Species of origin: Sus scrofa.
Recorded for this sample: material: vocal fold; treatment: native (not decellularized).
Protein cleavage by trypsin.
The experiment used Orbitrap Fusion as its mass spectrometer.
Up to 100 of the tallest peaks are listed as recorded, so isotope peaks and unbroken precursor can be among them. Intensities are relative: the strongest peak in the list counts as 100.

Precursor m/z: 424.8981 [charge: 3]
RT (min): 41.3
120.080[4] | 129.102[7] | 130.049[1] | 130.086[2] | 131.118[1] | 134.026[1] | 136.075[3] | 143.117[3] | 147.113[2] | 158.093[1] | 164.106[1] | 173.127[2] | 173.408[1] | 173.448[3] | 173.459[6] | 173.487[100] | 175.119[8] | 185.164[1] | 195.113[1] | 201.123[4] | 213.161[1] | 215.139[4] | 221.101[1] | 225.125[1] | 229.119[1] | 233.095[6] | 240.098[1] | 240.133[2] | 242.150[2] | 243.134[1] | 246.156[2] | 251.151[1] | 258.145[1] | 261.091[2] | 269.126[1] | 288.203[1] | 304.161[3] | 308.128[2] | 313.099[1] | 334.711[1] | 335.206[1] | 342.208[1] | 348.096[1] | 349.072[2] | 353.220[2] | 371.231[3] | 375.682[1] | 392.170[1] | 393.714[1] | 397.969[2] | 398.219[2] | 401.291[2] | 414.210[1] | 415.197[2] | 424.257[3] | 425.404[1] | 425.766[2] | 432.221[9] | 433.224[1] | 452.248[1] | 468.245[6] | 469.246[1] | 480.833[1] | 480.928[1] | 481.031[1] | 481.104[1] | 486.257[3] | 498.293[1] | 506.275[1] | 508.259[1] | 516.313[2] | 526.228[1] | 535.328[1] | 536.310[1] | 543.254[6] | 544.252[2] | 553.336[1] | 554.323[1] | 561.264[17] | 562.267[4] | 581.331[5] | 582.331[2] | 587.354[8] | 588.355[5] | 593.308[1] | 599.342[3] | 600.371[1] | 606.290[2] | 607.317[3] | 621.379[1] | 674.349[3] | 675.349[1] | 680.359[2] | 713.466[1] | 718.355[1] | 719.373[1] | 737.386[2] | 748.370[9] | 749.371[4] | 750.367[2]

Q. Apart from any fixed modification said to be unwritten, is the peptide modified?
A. No, none.

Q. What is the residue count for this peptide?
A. Residue count: 10.

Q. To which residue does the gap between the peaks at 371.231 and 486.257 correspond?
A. For a gap of 115.026, the match is aspartate (D), with residue mass 115.027.

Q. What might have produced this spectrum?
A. {"EKLDILEQER": "99%"}

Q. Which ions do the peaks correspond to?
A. 175.119 y1+; 304.161 y2+; 432.221 y3+; 561.264 y4+; 674.349 y5+; 258.145 b2+; 371.231 b3+; 486.257 b4+; 599.342 b5+; 158.093 y1-NH3+; 414.210 y3-H2O+; 415.197 y3-NH3+; 543.254 y4-H2O+; 240.133 b2-H2O+; 353.220 b3-H2O+; 468.245 b4-H2O+; 581.331 b5-H2O+; 433.224 y3+ iso1; 469.246 b4-H2O+ iso1; 544.252 y4-H2O+ iso1; 562.267 y4+ iso1; 582.331 b5-H2O+ iso1; 675.349 y5+ iso1
Looks chimeric with: VC[Carboxymethyl]ADLIR, 2+, precursor 424.22. Ions: 261.091 b2+; 288.203 y2+; 401.291 y3+; 516.313 y4+; 587.354 y5+; 748.370 y6+